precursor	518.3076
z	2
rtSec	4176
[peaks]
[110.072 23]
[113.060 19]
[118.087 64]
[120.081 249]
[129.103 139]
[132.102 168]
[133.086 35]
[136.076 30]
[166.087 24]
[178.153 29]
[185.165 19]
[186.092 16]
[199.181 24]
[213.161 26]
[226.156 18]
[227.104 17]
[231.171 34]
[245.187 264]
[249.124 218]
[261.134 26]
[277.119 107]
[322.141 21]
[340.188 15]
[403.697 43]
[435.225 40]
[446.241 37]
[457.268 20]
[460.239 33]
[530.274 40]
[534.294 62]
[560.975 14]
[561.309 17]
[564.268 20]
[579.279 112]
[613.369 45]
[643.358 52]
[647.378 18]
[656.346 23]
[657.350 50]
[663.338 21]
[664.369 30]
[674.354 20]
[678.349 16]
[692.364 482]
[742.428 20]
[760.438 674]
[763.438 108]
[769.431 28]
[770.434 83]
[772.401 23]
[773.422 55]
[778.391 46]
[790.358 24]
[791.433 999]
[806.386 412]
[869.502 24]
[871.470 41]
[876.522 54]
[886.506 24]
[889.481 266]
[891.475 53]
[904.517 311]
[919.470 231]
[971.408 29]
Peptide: KETGYLVLI
Confidence: 95%
Elemental formula: C49H82N10O14
Error: -0.5 ppm
Bond coverage: 4 of 8
Organism: Homo sapiens
Labelled peaks:
132.102	y1
136.076	Y immonium
245.187	y2
322.141	int TGY
435.225	int TGYL
579.279	b5
664.369	a6
674.354	b6-H2O
692.364	b6
763.438	a7
773.422	b7-H2O
791.433	b7
876.522	a8
886.506	b8-H2O
904.517	b8

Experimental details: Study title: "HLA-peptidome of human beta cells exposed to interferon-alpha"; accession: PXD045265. The sample was taken from Homo sapiens. Conditions of this sample: strain: ECN90 beta-cell line; material: pancreatic beta cells; treatment: interferon-alpha; fraction: even HPLC fractions pool. Was there a digestion step? No, the peptides were measured without protease treatment. MS/MS acquired on Q Exactive HF.